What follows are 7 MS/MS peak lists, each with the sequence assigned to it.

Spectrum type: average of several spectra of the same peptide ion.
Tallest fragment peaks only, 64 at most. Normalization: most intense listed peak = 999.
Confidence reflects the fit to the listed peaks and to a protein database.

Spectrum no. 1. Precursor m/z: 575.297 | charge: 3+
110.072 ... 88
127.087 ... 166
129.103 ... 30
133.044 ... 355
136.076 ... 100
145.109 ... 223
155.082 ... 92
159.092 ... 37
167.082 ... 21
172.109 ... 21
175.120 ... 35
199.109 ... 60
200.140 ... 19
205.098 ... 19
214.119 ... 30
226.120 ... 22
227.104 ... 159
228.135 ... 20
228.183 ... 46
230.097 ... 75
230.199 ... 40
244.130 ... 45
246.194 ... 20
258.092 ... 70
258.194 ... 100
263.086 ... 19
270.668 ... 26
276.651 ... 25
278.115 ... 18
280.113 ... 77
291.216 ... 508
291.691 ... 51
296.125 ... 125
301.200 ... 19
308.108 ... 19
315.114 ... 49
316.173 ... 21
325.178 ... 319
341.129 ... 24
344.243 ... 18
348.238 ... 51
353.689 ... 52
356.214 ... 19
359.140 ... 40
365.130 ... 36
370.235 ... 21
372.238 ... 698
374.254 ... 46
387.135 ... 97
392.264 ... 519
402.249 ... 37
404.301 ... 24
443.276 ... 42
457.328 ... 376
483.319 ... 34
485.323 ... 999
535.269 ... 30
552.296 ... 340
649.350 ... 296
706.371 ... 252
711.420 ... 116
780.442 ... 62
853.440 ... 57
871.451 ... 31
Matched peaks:
  127.087 internal GP-CO
  133.044 immonium C(cam)
  145.109 whole tag
  155.082 internal GP
  199.109 internal PE-CO
  200.140 internal NI-CO
  205.098 internal FG
  227.104 internal PE
  228.135 internal NI
  230.097 internal PC(cam)-CO
  230.199 a1
  258.092 internal PC(cam)
  258.194 b1
  276.651 y3^2
  280.113 internal C(cam)F-CO
  291.216 y1
  308.108 internal C(cam)F
  315.114 internal GPC(cam)
  316.173 y4-H2O^2
  325.178 y4^2
  341.129 internal PC(cam)T-H2O
  344.243 a2
  353.689 y5^2
  359.140 internal PC(cam)T
  365.130 internal C(cam)FG
  372.238 b2
  374.254 y2-H2O
  387.135 internal PEC(cam)
  392.264 y2
  457.328 a3
  485.323 b3
  535.269 y3-NH3
  552.296 y3
  649.350 y4
  706.371 y5
  711.420 b5
  853.440 y6
  871.451 b6
Peptide: (itraq4)-INIPEC(cam)FGPC(cam)TK(itraq4)
How sure: 99%
Alternative assignments: none
Protein's organism: Plasmodium falciparum

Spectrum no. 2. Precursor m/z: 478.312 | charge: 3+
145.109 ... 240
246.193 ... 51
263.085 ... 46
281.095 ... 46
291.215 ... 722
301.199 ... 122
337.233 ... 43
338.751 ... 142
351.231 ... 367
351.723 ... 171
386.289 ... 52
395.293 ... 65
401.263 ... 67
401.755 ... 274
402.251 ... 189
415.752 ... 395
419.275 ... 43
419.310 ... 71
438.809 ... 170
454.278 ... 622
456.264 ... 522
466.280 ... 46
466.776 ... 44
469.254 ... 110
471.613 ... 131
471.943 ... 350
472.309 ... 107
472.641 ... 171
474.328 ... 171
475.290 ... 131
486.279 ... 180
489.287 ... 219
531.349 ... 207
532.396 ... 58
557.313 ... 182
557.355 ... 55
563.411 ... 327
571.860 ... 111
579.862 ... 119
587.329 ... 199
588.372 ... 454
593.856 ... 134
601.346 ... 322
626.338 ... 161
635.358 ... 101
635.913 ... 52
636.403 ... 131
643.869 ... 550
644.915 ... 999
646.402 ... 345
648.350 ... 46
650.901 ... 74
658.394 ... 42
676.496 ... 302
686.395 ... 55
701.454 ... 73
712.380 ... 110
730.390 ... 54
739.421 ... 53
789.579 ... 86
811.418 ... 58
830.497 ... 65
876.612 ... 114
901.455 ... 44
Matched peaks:
  145.109 whole tag
  291.215 y1
  338.751 y3^2
  395.293 y4^2
  438.809 y5^2
  469.254 b3-NH3
  472.309 p-H2O^3
  472.641 p-NH3^3
  474.328 y6^2
  486.279 b3
  531.349 y7^2
  557.313 b4
  563.411 y2
  571.860 b8^2
  579.862 y8-NH3^2
  588.372 y8^2
  626.338 b5-H2O
  676.496 y3
  739.421 b6-H2O
  789.579 y4
  876.612 y5
Peptide: (itraq4)-LNNASILK(itraq4)K(itraq4)
How sure: 99%
Alternative assignments: none
Protein's organism: Plasmodium falciparum

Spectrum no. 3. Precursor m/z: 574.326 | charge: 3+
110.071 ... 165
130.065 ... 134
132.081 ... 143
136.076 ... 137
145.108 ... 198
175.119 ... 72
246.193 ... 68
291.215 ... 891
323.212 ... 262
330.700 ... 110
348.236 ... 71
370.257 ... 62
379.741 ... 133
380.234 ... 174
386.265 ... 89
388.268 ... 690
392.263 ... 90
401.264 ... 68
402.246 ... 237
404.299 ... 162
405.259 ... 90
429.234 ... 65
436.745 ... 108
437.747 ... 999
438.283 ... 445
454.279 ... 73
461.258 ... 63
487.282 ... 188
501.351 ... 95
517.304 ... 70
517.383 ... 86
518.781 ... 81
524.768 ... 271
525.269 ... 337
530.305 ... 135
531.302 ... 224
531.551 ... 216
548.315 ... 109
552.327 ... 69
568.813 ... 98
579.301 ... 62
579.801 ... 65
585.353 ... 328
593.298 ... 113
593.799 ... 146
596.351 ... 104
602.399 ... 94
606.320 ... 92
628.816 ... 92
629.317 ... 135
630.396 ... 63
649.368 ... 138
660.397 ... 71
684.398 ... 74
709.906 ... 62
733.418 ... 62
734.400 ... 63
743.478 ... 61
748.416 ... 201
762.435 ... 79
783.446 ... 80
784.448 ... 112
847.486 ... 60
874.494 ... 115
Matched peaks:
  136.076 immonium Y
  145.108 whole tag
  291.215 y1
  323.212 b3^2
  380.234 b4^2
  429.234 b5-NH3^2
  437.747 b5^2
  438.283 y2
  487.282 b6^2
  568.813 b7^2
  585.353 y3
  748.416 y4
  847.486 y5
  874.494 b5
Peptide: (itraq4)-LK(itraq4)DNDVYFFK(itraq4)
How sure: 99%
Alternative assignments: none

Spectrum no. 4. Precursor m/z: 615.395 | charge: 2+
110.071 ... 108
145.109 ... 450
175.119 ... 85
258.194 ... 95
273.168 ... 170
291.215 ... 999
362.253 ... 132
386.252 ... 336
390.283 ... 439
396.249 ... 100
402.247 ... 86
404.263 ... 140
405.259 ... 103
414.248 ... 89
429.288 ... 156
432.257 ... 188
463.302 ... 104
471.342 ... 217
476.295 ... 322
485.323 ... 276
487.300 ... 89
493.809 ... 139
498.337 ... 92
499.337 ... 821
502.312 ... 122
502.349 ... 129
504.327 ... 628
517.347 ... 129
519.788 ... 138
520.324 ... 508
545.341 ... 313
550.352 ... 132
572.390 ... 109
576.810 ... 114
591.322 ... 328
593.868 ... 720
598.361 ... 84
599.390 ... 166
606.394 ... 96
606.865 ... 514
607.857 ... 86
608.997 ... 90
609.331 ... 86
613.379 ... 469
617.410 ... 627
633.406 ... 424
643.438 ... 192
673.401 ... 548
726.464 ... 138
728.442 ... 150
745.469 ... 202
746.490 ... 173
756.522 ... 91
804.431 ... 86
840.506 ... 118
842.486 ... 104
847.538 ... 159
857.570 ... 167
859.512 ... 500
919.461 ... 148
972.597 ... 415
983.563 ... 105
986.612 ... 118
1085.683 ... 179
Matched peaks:
  145.109 whole tag
  258.194 b1
  291.215 y1
  390.283 y2
  485.323 b3
  487.300 y3-NH3
  504.327 y3
  606.394 p-H2O^2
  613.379 b4
  617.410 y4
  726.464 b5
  728.442 y5-NH3
  745.469 y5
  840.506 b6
  842.486 y6-NH3
  859.512 y6
  972.597 y7
Peptide: (itraq4)-IINQLNVK(itraq4)
How sure: 99%
Alternative assignments: none

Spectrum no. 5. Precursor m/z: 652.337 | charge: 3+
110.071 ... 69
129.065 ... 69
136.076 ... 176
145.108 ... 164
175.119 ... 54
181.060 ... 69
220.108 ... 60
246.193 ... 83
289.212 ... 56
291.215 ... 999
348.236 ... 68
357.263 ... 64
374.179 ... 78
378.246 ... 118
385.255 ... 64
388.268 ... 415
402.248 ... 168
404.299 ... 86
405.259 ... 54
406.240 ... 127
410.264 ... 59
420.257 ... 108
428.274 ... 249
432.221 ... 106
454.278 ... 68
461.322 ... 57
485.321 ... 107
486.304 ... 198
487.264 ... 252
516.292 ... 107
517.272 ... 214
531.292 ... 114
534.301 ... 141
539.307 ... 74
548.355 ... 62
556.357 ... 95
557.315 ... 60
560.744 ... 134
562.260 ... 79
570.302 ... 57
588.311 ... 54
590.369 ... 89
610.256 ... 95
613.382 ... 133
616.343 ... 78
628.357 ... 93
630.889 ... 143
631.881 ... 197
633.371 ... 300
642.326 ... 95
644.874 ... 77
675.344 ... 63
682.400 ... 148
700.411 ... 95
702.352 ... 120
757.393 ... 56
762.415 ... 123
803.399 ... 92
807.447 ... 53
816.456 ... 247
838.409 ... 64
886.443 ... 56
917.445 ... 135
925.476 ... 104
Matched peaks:
  136.076 immonium Y
  145.108 whole tag
  291.215 y1
  406.240 y2
  487.264 b3
  516.292 y3-H2O
  517.272 y3-NH3
  534.301 y3
  570.302 b4-H2O
  588.311 b4
  616.343 y4-NH3
  633.371 y4
  675.344 y10-H2O^2
  702.352 b5
  762.415 y5
  803.399 b6
  917.445 b7
  925.476 y6
Peptide: (itraq4)-INDTNTNIYEVQDK(itraq4)
How sure: 99%
Alternative assignments: none

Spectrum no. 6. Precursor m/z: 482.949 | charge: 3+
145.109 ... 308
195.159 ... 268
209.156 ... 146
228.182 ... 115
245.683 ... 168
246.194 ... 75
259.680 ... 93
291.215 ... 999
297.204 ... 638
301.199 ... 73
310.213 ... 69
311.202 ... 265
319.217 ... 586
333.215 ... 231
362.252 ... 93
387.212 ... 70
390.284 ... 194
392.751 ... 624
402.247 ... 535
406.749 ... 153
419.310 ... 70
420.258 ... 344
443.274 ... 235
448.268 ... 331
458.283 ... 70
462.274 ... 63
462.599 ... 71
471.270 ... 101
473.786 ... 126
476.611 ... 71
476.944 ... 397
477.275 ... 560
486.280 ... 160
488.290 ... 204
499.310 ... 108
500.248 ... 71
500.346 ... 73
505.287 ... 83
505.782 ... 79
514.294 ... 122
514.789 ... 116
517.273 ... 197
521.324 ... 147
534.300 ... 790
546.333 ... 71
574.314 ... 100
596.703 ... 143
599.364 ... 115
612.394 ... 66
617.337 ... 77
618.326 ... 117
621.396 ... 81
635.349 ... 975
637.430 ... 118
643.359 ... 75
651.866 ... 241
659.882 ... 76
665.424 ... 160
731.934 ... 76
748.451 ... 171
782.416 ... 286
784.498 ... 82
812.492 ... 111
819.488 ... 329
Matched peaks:
  145.109 whole tag
  209.156 b1^2
  259.680 b2^2
  291.215 y1
  333.215 b3^2
  402.247 y2-H2O
  406.749 b4^2
  420.258 y2
  448.268 b5-H2O^2
  476.944 p-H2O^3
  477.275 p-NH3^3
  500.346 b2-H2O
  505.287 b6-H2O^2
  505.782 b6-NH3^2
  514.294 b6^2
  514.789 b6^2 13C
  517.273 y3-NH3
  534.300 y3
  617.337 y4-H2O
  618.326 y4-NH3
  635.349 y4
  637.430 a3
  665.424 b3
  782.416 y5
  784.498 a4
  812.492 b4
Peptide: (itraq4)-K(itraq4)TFFTNEK(itraq4)
How sure: 99%
Alternative assignments: none

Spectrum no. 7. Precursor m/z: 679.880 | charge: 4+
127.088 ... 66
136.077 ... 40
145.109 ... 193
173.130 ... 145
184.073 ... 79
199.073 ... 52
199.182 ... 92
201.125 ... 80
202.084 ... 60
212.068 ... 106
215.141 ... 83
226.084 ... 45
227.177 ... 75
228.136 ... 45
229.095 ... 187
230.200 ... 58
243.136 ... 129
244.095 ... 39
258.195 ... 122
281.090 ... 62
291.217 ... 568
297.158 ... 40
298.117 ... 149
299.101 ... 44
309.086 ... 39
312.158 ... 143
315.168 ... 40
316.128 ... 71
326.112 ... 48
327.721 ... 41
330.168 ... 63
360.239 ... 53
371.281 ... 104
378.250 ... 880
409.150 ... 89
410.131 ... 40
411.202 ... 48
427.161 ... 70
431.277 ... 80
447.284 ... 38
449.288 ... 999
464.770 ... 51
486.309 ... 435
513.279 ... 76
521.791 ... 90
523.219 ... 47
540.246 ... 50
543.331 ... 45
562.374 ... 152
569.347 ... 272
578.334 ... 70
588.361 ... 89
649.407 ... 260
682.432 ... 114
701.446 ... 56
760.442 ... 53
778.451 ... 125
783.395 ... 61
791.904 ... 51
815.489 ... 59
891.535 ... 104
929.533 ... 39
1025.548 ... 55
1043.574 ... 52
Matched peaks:
  145.109 whole tag
  173.130 internal SL-CO
  184.073 internal NS-H2O
  199.182 internal LI-CO
  201.125 internal SL
  202.084 internal NS
  215.141 internal TL
  226.084 internal EN-H2O
  227.177 internal LI
  228.136 internal LN
  229.095 internal NN
  230.200 a1
  243.136 internal LE
  244.095 internal EN
  258.195 b1
  291.217 y1
  297.158 internal NSL-H2O
  298.117 internal NNS-H2O
  312.158 internal LDT-H2O
  315.168 internal NSL
  316.128 internal NNS
  330.168 internal LDT
  360.239 y2-H2O
  371.281 b2
  378.250 y2
  431.277 y3-H2O
  449.288 y3
  486.309 b3
  562.374 y4
  569.347 b4-H2O
  649.407 y5
  682.432 b5-H2O
  760.442 y6-H2O
  778.451 y6
  891.535 y7
  1025.548 b8-NH3
Peptide: (itraq4)-ILDTLNNNLENNSLILESIASK(itraq4)
How sure: 90%
Alternative assignments: none

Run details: Biological source: Plasmodium falciparum. Precursor fragmentation: HCD.